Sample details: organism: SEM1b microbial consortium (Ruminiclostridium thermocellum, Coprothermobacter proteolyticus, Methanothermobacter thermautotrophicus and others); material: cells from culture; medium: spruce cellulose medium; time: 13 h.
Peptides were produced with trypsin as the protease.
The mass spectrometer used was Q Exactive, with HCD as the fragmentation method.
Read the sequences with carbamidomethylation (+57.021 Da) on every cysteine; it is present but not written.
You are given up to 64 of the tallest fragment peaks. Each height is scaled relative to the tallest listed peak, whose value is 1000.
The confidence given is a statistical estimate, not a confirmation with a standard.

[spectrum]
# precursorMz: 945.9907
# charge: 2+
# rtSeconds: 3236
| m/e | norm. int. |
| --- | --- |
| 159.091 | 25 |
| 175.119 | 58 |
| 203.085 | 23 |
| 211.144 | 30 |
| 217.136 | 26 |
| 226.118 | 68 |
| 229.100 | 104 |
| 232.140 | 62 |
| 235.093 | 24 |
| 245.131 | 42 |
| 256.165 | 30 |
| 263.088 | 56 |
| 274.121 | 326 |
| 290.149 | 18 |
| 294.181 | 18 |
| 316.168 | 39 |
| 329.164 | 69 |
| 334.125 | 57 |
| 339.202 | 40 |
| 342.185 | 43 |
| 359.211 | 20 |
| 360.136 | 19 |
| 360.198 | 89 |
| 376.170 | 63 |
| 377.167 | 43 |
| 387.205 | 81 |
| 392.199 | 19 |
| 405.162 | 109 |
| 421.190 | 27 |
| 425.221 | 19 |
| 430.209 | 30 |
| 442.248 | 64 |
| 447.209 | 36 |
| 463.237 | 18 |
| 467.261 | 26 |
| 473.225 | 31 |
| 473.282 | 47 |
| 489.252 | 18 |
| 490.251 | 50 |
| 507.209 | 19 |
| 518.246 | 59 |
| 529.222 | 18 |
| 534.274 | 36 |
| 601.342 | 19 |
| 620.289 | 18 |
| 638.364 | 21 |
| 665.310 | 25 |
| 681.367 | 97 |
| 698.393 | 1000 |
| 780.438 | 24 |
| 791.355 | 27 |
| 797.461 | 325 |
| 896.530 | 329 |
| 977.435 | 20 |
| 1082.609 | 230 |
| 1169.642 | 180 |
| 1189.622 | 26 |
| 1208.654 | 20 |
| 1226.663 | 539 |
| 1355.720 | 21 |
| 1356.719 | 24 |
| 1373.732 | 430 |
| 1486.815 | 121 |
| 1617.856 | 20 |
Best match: AAMMLFGSWVVPQIQGR (very strong)
Formula: C86H135N23O21S2
Bonds covered: 14 of 16
Protein: Extracellular solute-binding protein family 1 (Cst_c04690, L7VLV4)
Residues: 296-312
Organism: Thermoclostridium stercorarium
Residues the ladder does not order: A1-M3
Annotated peaks: 159.091 -> imm(W); 175.119 -> y1; 203.085 -> int(AM); 217.136 -> int(ML-CO); 226.118 -> int(PQ); 232.140 -> y2; 235.093 -> int(MM-CO); 245.131 -> int(ML); 263.088 -> int(MM); 274.121 -> b3; 334.125 -> int(AMM); 339.202 -> int(PQI); 360.198 -> y3; 376.170 -> int(MML); 377.167 -> a4; 392.199 -> int(MLF); 405.162 -> b4; 430.209 -> int(GSWV); 447.209 -> int(AMML); 467.261 -> int(PQIQ); 473.282 -> y4; 490.251 -> a5; 518.246 -> b5; 601.342 -> y5; 665.310 -> b6; 681.367 -> y6-NH3; 698.393 -> y6; 780.438 -> y7-NH3; 791.355 -> b8-H2O; 797.461 -> y7; 896.530 -> y8; 977.435 -> b9-H2O; 1082.609 -> y9; 1169.642 -> y10; 1208.654 -> y11-H2O; 1226.663 -> y11; 1355.720 -> y12-H2O; 1356.719 -> y12-H2O M+1; 1373.732 -> y12; 1486.815 -> y13; 1617.856 -> y14